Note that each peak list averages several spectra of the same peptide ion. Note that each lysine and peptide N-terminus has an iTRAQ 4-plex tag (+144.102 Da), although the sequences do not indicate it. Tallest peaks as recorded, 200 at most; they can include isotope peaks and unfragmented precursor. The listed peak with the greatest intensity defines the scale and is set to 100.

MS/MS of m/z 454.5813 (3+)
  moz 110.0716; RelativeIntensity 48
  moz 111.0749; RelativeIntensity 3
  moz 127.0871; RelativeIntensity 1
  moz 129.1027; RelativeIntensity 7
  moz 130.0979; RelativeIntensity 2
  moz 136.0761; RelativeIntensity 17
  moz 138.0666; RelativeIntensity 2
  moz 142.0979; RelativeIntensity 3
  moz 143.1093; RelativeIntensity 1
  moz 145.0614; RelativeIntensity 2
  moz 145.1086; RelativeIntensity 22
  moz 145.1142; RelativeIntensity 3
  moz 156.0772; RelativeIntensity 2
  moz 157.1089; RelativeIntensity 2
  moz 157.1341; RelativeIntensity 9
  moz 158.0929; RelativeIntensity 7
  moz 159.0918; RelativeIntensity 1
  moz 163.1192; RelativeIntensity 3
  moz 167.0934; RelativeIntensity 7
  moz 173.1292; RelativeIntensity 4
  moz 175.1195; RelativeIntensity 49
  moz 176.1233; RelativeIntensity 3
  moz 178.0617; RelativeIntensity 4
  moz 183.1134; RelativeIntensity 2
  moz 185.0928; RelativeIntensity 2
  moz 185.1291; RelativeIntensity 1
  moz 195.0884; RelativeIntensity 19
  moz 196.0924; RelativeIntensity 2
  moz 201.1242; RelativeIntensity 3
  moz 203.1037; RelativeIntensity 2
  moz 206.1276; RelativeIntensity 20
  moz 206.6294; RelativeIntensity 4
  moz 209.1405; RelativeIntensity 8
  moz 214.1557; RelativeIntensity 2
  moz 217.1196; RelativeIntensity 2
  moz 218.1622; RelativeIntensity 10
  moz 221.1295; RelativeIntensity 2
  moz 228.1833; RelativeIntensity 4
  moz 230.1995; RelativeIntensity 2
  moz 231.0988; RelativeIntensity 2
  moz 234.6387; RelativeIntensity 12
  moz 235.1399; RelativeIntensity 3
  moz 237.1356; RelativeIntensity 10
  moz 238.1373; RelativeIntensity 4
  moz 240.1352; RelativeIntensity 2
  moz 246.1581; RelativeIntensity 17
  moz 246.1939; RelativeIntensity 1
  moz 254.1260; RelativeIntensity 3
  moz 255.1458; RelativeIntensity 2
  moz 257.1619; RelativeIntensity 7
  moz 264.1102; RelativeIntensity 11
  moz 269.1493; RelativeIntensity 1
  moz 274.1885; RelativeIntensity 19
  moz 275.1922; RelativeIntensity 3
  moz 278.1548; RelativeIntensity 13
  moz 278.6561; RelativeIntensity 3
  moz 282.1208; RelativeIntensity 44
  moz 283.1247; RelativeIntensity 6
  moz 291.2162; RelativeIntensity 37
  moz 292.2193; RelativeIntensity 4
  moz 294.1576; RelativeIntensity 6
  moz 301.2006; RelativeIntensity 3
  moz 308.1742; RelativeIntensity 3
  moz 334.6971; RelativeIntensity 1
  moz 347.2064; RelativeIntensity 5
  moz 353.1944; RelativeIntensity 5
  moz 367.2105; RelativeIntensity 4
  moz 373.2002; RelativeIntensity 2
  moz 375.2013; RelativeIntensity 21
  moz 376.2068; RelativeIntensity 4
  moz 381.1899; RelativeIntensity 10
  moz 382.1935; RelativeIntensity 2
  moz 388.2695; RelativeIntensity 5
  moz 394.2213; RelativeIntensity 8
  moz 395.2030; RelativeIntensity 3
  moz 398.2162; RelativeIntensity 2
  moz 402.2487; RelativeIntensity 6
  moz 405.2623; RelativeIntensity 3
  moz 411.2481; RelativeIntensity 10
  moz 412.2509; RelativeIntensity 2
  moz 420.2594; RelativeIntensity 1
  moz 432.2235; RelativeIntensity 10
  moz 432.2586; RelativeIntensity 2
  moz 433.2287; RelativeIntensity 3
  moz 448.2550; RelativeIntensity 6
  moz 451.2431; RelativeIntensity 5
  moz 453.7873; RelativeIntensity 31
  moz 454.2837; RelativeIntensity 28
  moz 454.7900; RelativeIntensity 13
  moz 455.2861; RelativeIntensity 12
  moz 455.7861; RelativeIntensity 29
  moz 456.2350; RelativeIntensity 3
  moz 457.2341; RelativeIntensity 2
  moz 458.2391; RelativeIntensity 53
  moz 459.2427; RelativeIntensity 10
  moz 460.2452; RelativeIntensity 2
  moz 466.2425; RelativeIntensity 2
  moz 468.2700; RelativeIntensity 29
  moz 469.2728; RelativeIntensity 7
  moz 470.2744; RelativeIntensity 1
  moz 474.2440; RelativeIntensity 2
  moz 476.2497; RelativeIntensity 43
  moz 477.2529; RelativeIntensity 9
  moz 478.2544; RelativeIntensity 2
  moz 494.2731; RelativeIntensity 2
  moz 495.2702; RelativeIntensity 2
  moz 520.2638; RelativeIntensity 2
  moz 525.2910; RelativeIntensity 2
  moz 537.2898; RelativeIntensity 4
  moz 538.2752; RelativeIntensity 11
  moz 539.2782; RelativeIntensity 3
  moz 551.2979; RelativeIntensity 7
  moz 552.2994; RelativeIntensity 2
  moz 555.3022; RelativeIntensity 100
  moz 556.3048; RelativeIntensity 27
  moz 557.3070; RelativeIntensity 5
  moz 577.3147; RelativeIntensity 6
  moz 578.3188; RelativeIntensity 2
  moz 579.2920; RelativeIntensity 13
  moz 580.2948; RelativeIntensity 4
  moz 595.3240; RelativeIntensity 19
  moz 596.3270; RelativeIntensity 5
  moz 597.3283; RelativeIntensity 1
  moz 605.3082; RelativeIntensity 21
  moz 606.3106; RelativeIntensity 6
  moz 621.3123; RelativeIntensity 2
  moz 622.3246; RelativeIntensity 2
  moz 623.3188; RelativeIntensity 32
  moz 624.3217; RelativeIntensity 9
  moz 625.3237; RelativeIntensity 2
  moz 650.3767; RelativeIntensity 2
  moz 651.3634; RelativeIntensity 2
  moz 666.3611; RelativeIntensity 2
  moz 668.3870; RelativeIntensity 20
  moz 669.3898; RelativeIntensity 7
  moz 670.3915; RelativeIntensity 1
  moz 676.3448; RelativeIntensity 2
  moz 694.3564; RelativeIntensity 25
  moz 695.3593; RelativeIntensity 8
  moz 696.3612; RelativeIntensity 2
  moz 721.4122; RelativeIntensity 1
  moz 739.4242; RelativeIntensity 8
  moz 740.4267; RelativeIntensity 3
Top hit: TETFAISGHVR [firm]
Modified residues: only the fixed ones | Formula: C57[13C]3H96N17[15N]O18 | Calculated monoisotopic mass: 1360.7221 Da | Share of listed intensity explained: 74% | Cleavages seen: 10 of 10 | Residues the ladder does not order: none
Interpreted peaks:
110.0716  immonium H
111.0749  immonium H iso1
145.0614  int(SG)
145.1086  whole tag
157.1089  y1-H2O+
157.1341  int(AI-CO)
158.0929  y1-NH3+
167.0934  int(GH-CO)
173.1292  int(IS-CO)
175.1195  y1+
176.1233  y1+ iso1
183.1134  int(IS-H2O)
185.1291  int(AI)
195.0884  int(GH)
196.0924  int(GH) iso1
201.1242  int(IS)
203.1037  int(ET-CO)
206.1276  y3++
206.6294  y3++ iso1
209.1405  int(HV-CO)
218.1622  a1+
231.0988  int(ET)
234.6387  y4++
235.1399  y4++ iso1
237.1356  int(HV)
246.1581  b1+
257.1619  y2-NH3+
264.1102  int(SGH-H2O)
269.1493  y5-H2O++
274.1885  y2+
275.1922  y2+ iso1
278.1548  y5++
278.6561  y5++ iso1
282.1208  int(SGH)
283.1247  int(SGH) iso1
294.1576  int(GHV)
334.6971  y6++
347.2064  a2+
375.2013  b2+
376.2068  b2+ iso1
381.1899  int(SGHV)
382.1935  int(SGHV) iso1
394.2213  y3-NH3+
395.2030  int(ISGH)
411.2481  y3+
412.2509  y3+ iso1
448.2550  a3+
451.2431  y4-NH3+
458.2391  b3-H2O+
459.2427  b3-H2O+ iso1
460.2452  b3-H2O+ iso2
468.2700  y4+
469.2728  y4+ iso1
470.2744  y4+ iso2
476.2497  b3+
477.2529  b3+ iso1
478.2544  b3+ iso2
494.2731  y9++
537.2898  y5-H2O+
538.2752  y5-NH3+
539.2782  y5-NH3+ iso1
555.3022  y5+
556.3048  y5+ iso1
557.3070  y5+ iso2
595.3240  a4+
596.3270  a4+ iso1
597.3283  a4+ iso2
605.3082  b4-H2O+
606.3106  b4-H2O+ iso1
623.3188  b4+
624.3217  b4+ iso1
625.3237  b4+ iso2
650.3767  y6-H2O+
651.3634  y6-NH3+
666.3611  a5+
668.3870  y6+
669.3898  y6+ iso1
670.3915  y6+ iso2
676.3448  b5-H2O+
694.3564  b5+
695.3593  b5+ iso1
696.3612  b5+ iso2
721.4122  y7-H2O+
739.4242  y7+
740.4267  y7+ iso1

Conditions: The sample derives from Plasmodium falciparum. Precursors were fragmented using HCD.